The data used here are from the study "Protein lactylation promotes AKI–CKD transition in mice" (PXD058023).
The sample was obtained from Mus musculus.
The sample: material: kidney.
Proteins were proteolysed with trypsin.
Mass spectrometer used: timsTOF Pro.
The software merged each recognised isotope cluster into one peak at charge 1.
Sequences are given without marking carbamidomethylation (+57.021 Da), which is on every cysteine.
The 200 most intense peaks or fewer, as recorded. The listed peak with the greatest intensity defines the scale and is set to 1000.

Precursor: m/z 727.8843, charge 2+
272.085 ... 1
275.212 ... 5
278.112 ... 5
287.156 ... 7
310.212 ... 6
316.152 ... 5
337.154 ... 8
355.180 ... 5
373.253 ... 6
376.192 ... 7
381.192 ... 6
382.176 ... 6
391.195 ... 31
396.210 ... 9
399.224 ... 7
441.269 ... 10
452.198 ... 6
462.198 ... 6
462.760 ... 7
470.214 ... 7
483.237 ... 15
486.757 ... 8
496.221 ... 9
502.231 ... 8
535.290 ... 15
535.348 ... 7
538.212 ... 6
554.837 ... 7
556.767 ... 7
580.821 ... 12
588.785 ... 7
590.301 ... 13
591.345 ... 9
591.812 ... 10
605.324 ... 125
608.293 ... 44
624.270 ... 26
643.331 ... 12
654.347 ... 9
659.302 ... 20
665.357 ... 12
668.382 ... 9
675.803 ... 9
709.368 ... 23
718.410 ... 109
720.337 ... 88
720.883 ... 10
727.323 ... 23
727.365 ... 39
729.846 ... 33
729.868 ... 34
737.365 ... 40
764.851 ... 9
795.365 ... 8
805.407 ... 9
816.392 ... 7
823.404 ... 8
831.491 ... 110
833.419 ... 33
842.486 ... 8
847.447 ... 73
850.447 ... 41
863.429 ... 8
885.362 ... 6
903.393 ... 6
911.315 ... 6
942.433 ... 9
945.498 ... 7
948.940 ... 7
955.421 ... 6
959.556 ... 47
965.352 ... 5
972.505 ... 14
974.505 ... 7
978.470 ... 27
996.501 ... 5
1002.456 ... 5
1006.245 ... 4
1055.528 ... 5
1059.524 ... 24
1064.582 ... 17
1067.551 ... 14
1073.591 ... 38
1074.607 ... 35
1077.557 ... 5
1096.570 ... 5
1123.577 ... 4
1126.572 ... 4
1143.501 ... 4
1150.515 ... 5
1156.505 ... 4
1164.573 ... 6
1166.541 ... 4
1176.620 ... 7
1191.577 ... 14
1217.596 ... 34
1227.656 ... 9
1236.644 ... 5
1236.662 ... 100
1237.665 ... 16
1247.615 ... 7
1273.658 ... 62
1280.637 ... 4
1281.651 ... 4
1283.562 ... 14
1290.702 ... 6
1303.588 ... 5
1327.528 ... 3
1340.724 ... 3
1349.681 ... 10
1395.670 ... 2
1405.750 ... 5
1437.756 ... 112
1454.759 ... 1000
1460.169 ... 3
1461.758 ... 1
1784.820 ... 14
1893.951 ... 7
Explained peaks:
precursor+: 1454.76
y4+: 605.32
y6+: 831.49
y5+: 718.41
y9+: 1236.66
b6-NH3+: 720.34
y7+: 959.56
b7+: 850.45
b6+: 737.37
y8+: 1073.59
b7-NH3+: 833.42
y3+: 391.20
b5+: 624.27
a6+: 709.37
b8+: 1064.58
y9+ iso1: 1237.67
y10++: 654.35
b4+: 496.22
b3+: 382.18
b10+: 1280.64
b10+ iso1: 1281.65
Suggested sequence: FAYNQLIK(hib)ESR
How sure: probable
PTMs: hydroxyisobutyrylation on K8
Calculated mass: 1453.7565 Da
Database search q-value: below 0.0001
Protein match: Collagen alpha-2(VI) chain (Col6a2, Q02788)
Species: Mus musculus
Precursor neutral mass: 1453.754 Da
Order taken from the database: E9-S10